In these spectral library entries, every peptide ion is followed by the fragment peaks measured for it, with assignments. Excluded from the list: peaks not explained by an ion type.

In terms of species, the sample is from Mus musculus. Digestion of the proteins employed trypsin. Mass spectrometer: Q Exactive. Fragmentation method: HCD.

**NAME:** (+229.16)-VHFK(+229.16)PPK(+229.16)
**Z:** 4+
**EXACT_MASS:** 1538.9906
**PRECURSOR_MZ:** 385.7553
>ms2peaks
110.072,29 imm. H;120.081,50 imm. F;230.170,100 cleaved tag;233.653,7 b2²⁺;237.168,4 y2²⁺;285.694,4 y3²⁺;301.244,9 a1;329.239,26 b1;376.276,23 y1;438.303,6 a2
464.324,5 y4²⁺;466.298,31 b2;473.329,32 y2;485.816,5 b4²⁺;570.381,8 y3
END
Probability: 99%

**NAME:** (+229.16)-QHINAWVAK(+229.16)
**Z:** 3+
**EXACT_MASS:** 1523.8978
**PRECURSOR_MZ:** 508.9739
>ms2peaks
110.072,39 imm. H;158.093,7 int(NA-CO);159.092,47 imm. W;186.088,6 int(NA);230.170,89 cleaved tag;248.147,18 b2²⁺;304.690,14 b3²⁺;330.234,9 a1;358.229,44 b1;361.711,77 b4²⁺
376.276,57 y1;397.230,33 b5²⁺;447.313,95 y2;467.293,16 a2;495.288,100 b2;546.381,49 y3;608.372,13 b3;722.414,19 b4;732.459,12 y4;793.452,17 b5
END
Probability: 99%

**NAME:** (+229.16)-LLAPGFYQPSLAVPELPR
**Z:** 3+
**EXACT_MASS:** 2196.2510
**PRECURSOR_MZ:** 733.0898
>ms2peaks
101.071,15 imm. Q;120.081,74 imm. F;136.076,100 imm. Y;158.092,8 y1-NH3;167.082,9 int(PS-H2O);175.119,13 y1;185.092,11 int(PS);227.103,14 int(PE);230.170,53 cleaved tag;255.145,15 y2-NH3
272.172,9 y2;280.165,10 int(PSL-H2O);292.129,12 int(YQ);298.176,9 int(PSL);340.187,9 int(PEL);343.254,23 b1;369.213,11 int(PSLA);385.256,13 y3;456.338,29 b2;527.375,66 b3
611.351,48 y5;681.450,45 b5;710.419,15 y6;781.456,22 y7;800.523,24 a6;828.518,50 b6;894.539,10 y8;981.573,10 y9;991.583,14 b7;1078.625,64 y10
1119.639,16 b8
END
Probability: 99%

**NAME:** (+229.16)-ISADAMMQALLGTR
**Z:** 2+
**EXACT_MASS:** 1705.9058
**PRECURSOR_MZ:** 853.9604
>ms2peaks
101.071,4 imm. Q;104.053,16 imm. M;112.087,4 imm. R-NH3;158.092,8 y1-NH3;175.119,21 y1;230.170,100 cleaved tag;260.106,6 int(MQ);315.259,27 a1;316.161,7 y3-NH3;331.143,4 int(MQA)
333.188,5 y3;343.254,23 b1;429.246,4 y4-NH3;430.286,11 b2;446.272,6 y4;501.323,5 b3;616.350,33 b4;630.394,5 y6;687.388,17 b5;818.428,35 b6
889.492,4 y8;949.469,13 b7;1020.531,6 y9;1077.527,8 b8;1091.570,35 y10;1148.564,9 b9;1206.597,7 y11;1261.646,4 b10;1364.666,25 y13
END
Probability: 99%